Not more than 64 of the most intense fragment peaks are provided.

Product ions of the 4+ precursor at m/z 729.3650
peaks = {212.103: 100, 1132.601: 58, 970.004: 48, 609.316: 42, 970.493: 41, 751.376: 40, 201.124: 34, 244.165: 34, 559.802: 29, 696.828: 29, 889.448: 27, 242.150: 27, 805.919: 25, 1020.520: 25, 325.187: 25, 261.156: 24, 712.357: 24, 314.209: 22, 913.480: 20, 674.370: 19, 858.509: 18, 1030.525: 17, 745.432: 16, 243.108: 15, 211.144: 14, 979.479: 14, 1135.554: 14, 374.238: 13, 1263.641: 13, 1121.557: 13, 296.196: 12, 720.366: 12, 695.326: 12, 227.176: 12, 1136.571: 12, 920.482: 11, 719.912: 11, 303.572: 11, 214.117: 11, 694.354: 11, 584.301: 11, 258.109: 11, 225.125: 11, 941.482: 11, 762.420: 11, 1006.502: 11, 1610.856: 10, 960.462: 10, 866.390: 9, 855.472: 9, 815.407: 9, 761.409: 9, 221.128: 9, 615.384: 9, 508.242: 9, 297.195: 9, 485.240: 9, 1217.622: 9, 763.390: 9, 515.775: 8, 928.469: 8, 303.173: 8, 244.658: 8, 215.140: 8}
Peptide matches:
1. VNQELAGYTGGDVSFLKEDFELQLNK	almost certain
Mods: none
Calculated monoisotopic mass: 2913.4396 Da
Mass error: -3.0 ppm
Explained intensity: 29%
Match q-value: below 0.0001
Protein: Sorting and assembly machinery component 50 homolog (SAMM50, Q2HJ55)
Neutral mass: 2913.431 Da
Labelled peaks:
214.117	b2
242.150	LAG internal
261.156	y2
374.238	y3
584.301	b5
615.384	y5
694.354	b7-H2O
695.326	b7-NH3
712.357	b7
762.420	y12++
805.919	y13++
815.407	y22+++
855.472	y14++
941.482	y16++
970.004	y17++
1006.502	y8
1020.520	y18++
1121.557	y20-H2O++
1135.554	y9
1263.641	y10
1610.856	y13

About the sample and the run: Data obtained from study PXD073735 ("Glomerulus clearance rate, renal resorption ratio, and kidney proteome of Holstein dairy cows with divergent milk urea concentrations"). Taxon: Bos taurus. Conditions of this sample: strain: German Holstein; material: kidney cortex and medulla; medium: total mixed ration, 15% crude protein. The enzyme used for digestion was trypsin. Spectra from Q Exactive HF.